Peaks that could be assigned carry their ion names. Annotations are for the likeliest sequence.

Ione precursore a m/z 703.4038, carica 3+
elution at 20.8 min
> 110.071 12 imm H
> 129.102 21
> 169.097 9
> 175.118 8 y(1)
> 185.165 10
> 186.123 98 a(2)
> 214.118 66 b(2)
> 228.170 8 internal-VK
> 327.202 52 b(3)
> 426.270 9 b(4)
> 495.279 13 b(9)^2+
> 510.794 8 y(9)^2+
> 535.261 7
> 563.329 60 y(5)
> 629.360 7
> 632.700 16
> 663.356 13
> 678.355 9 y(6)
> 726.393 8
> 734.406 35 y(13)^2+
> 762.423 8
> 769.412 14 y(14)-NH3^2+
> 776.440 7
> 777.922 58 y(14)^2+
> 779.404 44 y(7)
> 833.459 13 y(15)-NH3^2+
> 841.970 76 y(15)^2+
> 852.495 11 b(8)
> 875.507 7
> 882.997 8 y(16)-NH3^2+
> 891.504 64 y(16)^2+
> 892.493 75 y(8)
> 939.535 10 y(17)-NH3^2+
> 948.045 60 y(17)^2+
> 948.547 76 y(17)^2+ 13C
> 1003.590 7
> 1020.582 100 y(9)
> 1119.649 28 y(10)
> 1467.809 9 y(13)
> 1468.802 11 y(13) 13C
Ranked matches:
  NVLVKSPNHVKITDFGLAR - 99%
Calculated mass: 2107.1902 Da; Matched intensity: 90%; Bonds covered: 13 of 18; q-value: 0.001

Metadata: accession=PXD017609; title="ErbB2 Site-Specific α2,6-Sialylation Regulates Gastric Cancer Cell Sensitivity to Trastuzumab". The biological material was derived from Homo sapiens. Sample details: material: ErbB2 immunoprecipitate, gel band. Proteolysis: trypsin. For these measurements the instrument was Orbitrap Fusion and fragmentation was done by HCD.